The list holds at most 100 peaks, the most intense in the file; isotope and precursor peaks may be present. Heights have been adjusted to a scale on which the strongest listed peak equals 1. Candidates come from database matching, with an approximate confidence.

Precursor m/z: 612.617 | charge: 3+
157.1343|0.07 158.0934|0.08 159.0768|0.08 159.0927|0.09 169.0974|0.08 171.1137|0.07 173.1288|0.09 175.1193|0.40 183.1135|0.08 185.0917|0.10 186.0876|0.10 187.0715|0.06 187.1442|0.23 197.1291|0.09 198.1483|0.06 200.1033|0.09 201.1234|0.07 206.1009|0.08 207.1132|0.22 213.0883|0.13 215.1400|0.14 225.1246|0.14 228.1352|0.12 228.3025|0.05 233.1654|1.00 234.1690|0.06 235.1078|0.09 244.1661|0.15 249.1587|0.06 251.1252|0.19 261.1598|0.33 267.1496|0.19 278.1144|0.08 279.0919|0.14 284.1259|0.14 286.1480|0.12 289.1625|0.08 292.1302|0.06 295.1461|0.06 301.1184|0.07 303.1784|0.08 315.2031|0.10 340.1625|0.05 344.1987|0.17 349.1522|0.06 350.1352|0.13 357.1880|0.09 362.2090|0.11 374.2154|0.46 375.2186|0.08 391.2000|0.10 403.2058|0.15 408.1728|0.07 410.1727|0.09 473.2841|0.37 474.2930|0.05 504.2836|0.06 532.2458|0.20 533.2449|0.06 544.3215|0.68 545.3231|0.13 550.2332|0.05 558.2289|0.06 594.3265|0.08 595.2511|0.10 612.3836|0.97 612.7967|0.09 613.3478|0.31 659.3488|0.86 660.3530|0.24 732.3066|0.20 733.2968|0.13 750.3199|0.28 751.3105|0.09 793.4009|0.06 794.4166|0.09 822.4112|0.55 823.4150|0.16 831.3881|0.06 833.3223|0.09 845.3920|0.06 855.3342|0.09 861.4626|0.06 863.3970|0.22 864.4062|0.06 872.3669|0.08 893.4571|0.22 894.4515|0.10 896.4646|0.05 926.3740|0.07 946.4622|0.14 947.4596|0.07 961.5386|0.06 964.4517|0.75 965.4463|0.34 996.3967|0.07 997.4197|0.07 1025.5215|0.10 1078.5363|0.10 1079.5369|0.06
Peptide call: FFDANYGGAAYDAVAQR
Estimated probability: 0.99
Mods: none; Molecular formula: C83H114N22O26; Calculated mass: 1834.8275 Da; Bond coverage: 13 of 16; Neutral mass: 1834.829 Da; Order taken from the database: A4-N5
Assignments: 158.0934 -> y1-NH3, 175.1193 -> y1, 186.0876 -> internal GGA, 200.1033 -> internal GAA, 267.1496 -> a2, 278.1144 -> internal YGG, 286.1480 -> y2-NH3, 295.1461 -> b2, 303.1784 -> y2, 349.1522 -> internal ANY, 350.1352 -> internal AYD, 357.1880 -> y3-NH3, 374.2154 -> y3, 375.2186 -> y3 isotope, 410.1727 -> b3, 473.2841 -> y4, 544.3215 -> y5, 545.3231 -> y5 isotope, 595.2511 -> b5, 659.3488 -> y6, 660.3530 -> y6 isotope, 822.4112 -> y7, 823.4150 -> y7 isotope, 855.3342 -> b8-NH3, 872.3669 -> b8, 893.4571 -> y8, 926.3740 -> b9-NH3, 1078.5363 -> y11, 1079.5369 -> y11 isotope

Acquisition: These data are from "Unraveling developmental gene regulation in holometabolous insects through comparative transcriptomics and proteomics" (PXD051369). Taxonomy: Bombyx mori. Conditions of this sample: material: whole animal; time: pupa, day 3 post-pupation; stage: pupa. The sample was digested using trypsin. Note that the data were acquired on Orbitrap Exploris 480 with HCD fragmentation.